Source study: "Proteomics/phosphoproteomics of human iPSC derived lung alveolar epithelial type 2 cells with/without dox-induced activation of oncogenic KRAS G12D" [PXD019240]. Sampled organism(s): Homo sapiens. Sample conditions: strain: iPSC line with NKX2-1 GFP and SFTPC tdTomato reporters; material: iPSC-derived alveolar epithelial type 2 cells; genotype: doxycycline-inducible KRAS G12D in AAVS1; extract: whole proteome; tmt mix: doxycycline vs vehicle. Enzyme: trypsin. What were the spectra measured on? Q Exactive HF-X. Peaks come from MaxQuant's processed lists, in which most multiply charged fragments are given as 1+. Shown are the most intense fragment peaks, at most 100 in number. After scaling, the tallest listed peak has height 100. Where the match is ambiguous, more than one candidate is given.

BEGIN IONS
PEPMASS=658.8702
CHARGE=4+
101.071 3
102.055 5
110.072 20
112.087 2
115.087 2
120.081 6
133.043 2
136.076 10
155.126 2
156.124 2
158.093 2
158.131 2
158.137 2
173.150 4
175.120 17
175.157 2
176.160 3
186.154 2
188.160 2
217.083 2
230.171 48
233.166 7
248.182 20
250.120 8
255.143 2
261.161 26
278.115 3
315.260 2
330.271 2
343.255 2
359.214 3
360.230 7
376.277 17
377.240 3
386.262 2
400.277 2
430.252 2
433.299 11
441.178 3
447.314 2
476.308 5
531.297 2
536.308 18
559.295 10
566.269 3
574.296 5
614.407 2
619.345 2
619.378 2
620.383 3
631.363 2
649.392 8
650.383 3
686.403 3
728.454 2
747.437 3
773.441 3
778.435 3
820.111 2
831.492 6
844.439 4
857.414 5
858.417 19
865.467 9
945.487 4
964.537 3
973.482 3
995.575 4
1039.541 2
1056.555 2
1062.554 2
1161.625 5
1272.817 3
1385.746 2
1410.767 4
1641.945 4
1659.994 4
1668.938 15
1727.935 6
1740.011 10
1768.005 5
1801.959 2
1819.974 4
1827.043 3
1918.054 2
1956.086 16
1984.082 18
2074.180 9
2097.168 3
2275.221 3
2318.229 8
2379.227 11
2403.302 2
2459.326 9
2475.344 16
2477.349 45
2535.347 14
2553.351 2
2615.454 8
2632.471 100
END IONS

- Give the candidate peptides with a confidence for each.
  * (tmt)-EAEEREPK(tmt)IQVSELC(cam)K(tmt) - 99%

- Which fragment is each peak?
  - 101.071: Q immonium
- 102.055: E immonium
- 112.087: R-NH3 immonium
- 133.043: C(cam) immonium
- 230.171: intact tag
- 359.214: b(1)
- 376.277: y(1)
- 430.252: b(2)
- 531.297: a(3)
- 536.308: y(2)
- 559.295: b(3)
- 649.392: y(3)
- 778.435: y(4)
- 844.439: b(5)
- 865.467: y(5)
- 945.487: a(6)
- 964.537: y(6)
- 973.482: b(6)
- 1410.767: b(8)-NH3
- 1659.994: y(10)
- 1668.938: b(10)
- 1740.011: a(11)
- 1768.005: b(11)
- 1956.086: a(13)
- 1984.082: b(13)
- 2074.180: y(13)
- 2097.168: b(14)
- 2632.471: precursor